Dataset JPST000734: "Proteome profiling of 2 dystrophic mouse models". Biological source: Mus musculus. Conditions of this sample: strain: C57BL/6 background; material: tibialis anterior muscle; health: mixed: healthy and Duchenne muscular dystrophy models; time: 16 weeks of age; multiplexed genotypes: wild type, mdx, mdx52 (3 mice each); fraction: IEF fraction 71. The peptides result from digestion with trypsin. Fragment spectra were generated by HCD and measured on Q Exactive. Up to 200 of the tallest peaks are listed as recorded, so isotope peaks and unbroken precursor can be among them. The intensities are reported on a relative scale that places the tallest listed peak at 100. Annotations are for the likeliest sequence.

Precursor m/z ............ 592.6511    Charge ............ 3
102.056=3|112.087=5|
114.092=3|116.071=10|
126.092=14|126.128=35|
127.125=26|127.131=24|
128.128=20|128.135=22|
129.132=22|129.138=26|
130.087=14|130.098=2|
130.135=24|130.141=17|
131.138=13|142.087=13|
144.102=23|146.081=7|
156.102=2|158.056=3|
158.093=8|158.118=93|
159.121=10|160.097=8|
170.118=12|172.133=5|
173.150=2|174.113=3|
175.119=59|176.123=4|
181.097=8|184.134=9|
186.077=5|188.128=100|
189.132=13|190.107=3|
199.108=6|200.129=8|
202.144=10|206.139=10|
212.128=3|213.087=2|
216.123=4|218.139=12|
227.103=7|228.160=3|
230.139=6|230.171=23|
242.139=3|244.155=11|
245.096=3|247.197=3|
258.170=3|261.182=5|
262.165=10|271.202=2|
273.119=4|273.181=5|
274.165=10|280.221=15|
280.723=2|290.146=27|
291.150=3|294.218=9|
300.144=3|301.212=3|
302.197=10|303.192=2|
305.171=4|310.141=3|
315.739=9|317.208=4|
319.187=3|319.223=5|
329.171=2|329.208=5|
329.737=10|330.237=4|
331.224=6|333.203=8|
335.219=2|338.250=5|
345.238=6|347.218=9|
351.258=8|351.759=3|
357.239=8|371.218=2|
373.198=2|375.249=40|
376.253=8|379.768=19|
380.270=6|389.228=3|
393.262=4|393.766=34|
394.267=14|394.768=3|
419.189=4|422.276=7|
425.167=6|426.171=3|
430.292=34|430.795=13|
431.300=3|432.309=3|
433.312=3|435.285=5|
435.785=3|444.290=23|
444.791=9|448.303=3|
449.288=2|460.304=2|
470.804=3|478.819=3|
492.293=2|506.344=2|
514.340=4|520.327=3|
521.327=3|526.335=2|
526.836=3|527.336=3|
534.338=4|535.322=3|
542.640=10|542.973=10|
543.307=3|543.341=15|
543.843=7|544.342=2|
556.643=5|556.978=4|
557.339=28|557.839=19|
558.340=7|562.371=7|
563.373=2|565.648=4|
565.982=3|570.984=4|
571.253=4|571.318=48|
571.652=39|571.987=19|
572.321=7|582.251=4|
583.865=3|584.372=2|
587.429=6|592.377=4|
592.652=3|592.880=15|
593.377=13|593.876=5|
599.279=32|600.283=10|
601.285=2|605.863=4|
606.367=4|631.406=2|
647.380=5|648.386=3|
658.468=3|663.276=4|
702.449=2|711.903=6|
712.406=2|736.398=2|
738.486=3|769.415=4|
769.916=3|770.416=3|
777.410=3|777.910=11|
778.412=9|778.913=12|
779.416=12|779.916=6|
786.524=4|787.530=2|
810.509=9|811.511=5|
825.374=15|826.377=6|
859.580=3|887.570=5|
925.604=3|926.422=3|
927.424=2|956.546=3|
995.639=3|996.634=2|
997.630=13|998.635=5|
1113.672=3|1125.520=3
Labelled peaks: y1+ +R = 175.119, y2+ +D = 290.146, y3+ +E = 419.189, y5+ +PM(+15.99) = 663.276, b1+ +(+229.16)-K(+229.16) = 587.429, b1++ = 294.218, b2+ +A = 658.468, b2++ = 329.737, b3+ +Q = 786.524, b3++ = 393.766, b4+ +T = 887.570, b4++ = 444.290, b6+ +PE = 1113.672, b6++ = 557.339, b7++ +P = 605.863, y1-NH3+ = 158.093, y2-NH3+ = 273.119, y5-CH4SO+ = 599.279, y7-CH4SO+ = 825.374, y8-CH4SO+ = 926.422, y10-CH4SO+ = 1125.520, b4-H2O++ = 435.285, a4+ = 859.580, p-CH4SO+++ = 571.318, p+++ = 592.652, Imm-E = 102.056, Imm-R-NH3 = 112.087, whole tag = 230.171, tag reporter = 126.128, tag reporter = 127.125, tag reporter = 127.131, tag reporter = 128.128, tag reporter = 128.135, tag reporter = 129.132, tag reporter = 129.138, tag reporter = 130.135, tag reporter = 130.141, tag reporter = 131.138, y1+ iso1 = 176.123, y2+ iso1 = 291.150, b2++ iso1 = 330.237, b3++ iso1 = 394.267, b3++ iso2 = 394.768, b4-H2O++ iso1 = 435.785, b4++ iso1 = 444.791, b6++ iso1 = 557.839, b6++ iso2 = 558.340, p-CH4SO+++ iso1 = 571.652, p-CH4SO+++ iso2 = 571.987, p-CH4SO+++ iso3 = 572.321, y5-CH4SO+ iso1 = 600.283, y5-CH4SO+ iso2 = 601.285, b7++ iso1 = 606.367, b3+ iso1 = 787.530, y7-CH4SO+ iso1 = 826.377, y8-CH4SO+ iso1 = 927.424
First choice: (+229.16)-K(+229.16)AQTPEPM(+15.99)EDR - 99%
Mods: a TMT 6/10/11-plex tag on the N-terminus, a TMT 6/10/11-plex tag on K1 and oxidation on M8
Molecular formula: C69[13C]8H128N18[15N]2O25S
Error: +1.4 ppm
Bonds covered: 9 of 10
Protein: Coiled-coil domain-containing protein 9B (Ccdc9b, A3KGF9)
Residues: 493-503
Organism: Mus musculus
Order taken from the database: P5-E6